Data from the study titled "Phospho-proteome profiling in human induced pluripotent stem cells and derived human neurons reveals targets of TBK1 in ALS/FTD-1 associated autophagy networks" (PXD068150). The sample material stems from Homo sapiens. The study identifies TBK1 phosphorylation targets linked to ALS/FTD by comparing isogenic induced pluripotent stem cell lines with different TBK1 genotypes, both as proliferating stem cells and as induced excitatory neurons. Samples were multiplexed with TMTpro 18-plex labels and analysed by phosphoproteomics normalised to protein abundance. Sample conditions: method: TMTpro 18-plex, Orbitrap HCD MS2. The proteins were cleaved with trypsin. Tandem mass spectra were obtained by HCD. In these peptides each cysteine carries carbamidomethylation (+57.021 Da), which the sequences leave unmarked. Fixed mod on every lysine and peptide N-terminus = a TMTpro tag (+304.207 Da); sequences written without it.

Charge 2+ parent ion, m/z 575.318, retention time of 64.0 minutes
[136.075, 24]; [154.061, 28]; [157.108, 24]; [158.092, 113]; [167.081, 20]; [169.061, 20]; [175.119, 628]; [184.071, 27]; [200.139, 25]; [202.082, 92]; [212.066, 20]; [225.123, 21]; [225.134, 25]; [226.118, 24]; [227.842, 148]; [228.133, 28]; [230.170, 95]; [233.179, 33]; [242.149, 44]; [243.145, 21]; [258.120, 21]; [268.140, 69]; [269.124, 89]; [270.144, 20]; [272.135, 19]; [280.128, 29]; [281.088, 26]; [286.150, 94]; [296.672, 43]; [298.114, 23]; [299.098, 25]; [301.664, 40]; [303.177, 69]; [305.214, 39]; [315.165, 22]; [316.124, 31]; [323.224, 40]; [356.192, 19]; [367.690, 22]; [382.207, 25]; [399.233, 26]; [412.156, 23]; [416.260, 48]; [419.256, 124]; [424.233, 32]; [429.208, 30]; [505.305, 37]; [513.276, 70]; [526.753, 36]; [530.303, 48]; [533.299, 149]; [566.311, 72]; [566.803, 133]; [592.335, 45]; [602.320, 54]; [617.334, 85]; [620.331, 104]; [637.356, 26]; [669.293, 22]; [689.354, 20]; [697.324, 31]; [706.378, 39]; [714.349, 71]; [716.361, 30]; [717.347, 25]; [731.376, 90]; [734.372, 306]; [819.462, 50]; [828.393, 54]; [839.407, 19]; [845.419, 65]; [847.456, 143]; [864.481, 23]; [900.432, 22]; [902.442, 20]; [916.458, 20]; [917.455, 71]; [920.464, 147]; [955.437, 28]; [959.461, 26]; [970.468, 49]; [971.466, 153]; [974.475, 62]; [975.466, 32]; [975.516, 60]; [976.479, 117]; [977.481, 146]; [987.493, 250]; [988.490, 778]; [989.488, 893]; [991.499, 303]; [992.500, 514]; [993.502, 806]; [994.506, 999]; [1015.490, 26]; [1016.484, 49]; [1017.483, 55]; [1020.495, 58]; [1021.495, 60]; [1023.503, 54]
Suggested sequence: NNSNLQR [near certain]
Mods: only the fixed ones
Molecular formula: C40[13C]7H81N15[15N]2O16
Share of listed intensity explained: 29%
Backbone bonds with an ion: 6 of 6
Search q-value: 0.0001
Protein's organism: Homo sapiens
Annotation: y(1) = 175.119 | y(2) = 303.177 | y(3) = 416.260 | y(4) = 530.303 | y(5) = 617.334 | y(6) = 731.376 | b(1) = 419.256 | b(2) = 533.299 | b(3) = 620.331 | b(4) = 734.372 | b(5) = 847.456 | b(6) = 975.516 | y(1)-18 = 157.108 | y(1)-17 = 158.092 | y(2)-17 = 286.150 | y(3)-17 = 399.233 | y(4)-17 = 513.276 | y(6)-17 = 714.349 | b(3)-18 = 602.320 | b(4)-18 = 716.361 | b(4)-17 = 717.347 | a(2) = 505.305 | a(3) = 592.335 | a(4) = 706.378 | a(5) = 819.462 | precursor-18^2 = 566.311 | precursor-17^2 = 566.803 | int(NSN-18) = 298.114 | int(SNL) = 315.165 | int(NSN) = 316.124 | int(NLQ) = 356.192 | int(NSNL) = 429.208 | intact tag = 305.214